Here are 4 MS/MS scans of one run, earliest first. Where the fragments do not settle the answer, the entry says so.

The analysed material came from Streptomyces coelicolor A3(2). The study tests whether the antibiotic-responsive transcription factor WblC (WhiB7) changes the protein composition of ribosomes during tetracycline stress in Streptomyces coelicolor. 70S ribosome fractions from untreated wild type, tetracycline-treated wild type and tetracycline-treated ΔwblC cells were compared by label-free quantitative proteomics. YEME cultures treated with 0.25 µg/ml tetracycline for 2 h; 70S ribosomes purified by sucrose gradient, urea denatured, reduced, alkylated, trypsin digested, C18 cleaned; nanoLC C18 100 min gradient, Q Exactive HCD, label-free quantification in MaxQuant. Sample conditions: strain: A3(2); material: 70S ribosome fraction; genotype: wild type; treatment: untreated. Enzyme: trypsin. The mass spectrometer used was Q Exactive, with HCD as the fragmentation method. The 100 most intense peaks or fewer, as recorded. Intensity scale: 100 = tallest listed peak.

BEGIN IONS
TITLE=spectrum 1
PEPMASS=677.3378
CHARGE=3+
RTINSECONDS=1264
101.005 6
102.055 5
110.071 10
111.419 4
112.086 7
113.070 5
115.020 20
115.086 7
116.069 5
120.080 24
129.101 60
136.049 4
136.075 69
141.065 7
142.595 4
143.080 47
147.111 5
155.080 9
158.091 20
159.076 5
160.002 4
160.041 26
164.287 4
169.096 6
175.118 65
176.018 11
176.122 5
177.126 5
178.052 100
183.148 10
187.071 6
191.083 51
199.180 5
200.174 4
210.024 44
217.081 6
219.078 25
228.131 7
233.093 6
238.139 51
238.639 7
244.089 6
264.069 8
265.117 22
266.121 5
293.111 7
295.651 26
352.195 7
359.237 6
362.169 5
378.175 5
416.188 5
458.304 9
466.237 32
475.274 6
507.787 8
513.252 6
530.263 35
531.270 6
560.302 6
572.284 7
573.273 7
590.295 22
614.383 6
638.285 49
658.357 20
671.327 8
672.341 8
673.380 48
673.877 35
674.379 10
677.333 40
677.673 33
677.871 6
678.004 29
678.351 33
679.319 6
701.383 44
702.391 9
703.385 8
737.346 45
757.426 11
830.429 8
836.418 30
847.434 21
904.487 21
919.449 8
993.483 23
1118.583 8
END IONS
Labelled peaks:
* 175.118 = y1
* 238.139 = y4++
* 191.083 = a2
* 677.333 = prec+++
* 677.673 = prec+++ iso1
* 678.004 = prec+++ iso2
* 295.651 = y5++
* 219.078 = b2
* 590.295 = y5
* 847.434 = y15-NH3++
* 158.091 = y1-NH3
* 919.449 = b17-H2O++
* 507.787 = y9++
* 671.327 = prec-H2O+++
* 703.385 = y6
* 238.639 = y4++ iso1
* 573.273 = y5-NH3
* 572.284 = y5-H2O
* 112.086 = immonium R-NH3
* 352.195 = y6++
* 475.274 = y4
* 416.188 = N[+0.9840]GSR internal
* 102.055 = immonium E
* 176.122 = y1 iso1
Top hit: SMTPGERQEPTIIN[+0.9840]GSRR
Estimated confidence: moderate, 75%
Next best: none in contention

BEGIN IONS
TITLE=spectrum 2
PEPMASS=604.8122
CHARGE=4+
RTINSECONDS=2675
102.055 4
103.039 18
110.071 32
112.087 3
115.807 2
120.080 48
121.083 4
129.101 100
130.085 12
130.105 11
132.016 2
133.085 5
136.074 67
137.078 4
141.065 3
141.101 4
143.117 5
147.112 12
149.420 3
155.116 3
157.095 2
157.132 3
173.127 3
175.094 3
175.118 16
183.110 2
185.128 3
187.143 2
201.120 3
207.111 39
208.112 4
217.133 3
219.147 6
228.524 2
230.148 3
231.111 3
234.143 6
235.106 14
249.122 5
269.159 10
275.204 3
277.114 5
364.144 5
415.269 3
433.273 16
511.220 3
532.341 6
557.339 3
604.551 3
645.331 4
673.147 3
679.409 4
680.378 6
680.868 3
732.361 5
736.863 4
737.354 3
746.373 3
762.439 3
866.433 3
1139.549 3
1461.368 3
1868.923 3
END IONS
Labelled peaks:
* 129.101 = y1-H2O
* 136.074 = immonium Y
* 120.080 = immonium F
* 207.111 = a2
* 110.071 = immonium H
* 433.273 = y4
* 235.106 = b2
* 130.085 = y1-NH3
* 147.112 = y1
* 130.105 = y1-H2O iso1
* 532.341 = y5
* 277.114 = EF internal
* 364.144 = b3
* 249.122 = EF-CO internal
* 137.078 = immonium Y iso1
* 102.055 = immonium E
* 208.112 = a2 iso1
* 736.863 = b14-H2O++
* 121.083 = immonium F iso1
* 679.409 = y6
* 511.220 = b4
* 415.269 = y4-H2O
* 762.439 = y7-CH4SO
* 173.127 = TV-CO internal
* 737.354 = b14-NH3++
* 230.148 = TK internal
* 275.204 = y2
* 201.120 = TV internal
* 157.095 = VG internal
* 183.110 = TV-H2O internal
Top hit: AYEFVKETVAHGGTVM[+15.9949]FVGTKK picked at isotope +1
Estimated confidence: strong, 90%
Next best: none in contention

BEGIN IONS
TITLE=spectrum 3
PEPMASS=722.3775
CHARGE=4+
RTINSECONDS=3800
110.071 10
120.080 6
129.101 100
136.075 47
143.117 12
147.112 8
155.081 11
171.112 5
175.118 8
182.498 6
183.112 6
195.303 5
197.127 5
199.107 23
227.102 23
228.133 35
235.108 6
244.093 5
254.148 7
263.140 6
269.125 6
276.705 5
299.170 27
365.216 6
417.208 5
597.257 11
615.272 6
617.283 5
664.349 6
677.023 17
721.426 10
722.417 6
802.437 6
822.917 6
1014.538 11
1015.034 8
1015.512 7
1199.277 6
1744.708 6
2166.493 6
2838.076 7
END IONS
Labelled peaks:
* 129.101 = y1-H2O
* 136.075 = immonium Y
* 228.133 = b3
* 299.170 = b4
* 1014.538 = y20++
* 1015.034 = y20++ iso1
* 147.112 = y1
* 365.216 = y3
* 802.437 = y15++
* 120.080 = immonium F
* 183.112 = y3++
* 269.125 = PGN internal
Top hit: AGVAVYAPEPGNGVGDPVKVAKDSIEFAK picked at isotope +1
Estimated confidence: weak, 60%
Next best: none in contention

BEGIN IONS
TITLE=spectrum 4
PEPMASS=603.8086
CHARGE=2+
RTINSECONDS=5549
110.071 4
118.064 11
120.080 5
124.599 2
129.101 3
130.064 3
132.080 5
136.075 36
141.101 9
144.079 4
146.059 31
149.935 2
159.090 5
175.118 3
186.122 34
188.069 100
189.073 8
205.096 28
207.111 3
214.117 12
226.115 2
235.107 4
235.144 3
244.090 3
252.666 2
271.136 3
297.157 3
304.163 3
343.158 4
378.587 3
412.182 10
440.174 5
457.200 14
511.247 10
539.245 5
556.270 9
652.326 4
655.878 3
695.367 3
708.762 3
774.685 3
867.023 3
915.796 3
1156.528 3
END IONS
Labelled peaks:
* 136.075 = immonium Y
* 186.122 = a2
* 205.096 = y1
* 457.200 = b5
* 214.117 = b2
* 556.270 = b6
* 159.090 = immonium W
* 343.158 = VGGE internal
* 271.136 = b3
* 304.163 = y2
* 244.090 = GGE internal
Top hit: [+57.0215]-GVGGEVLAYVW
Estimated confidence: moderate, 70%
Next best: none in contention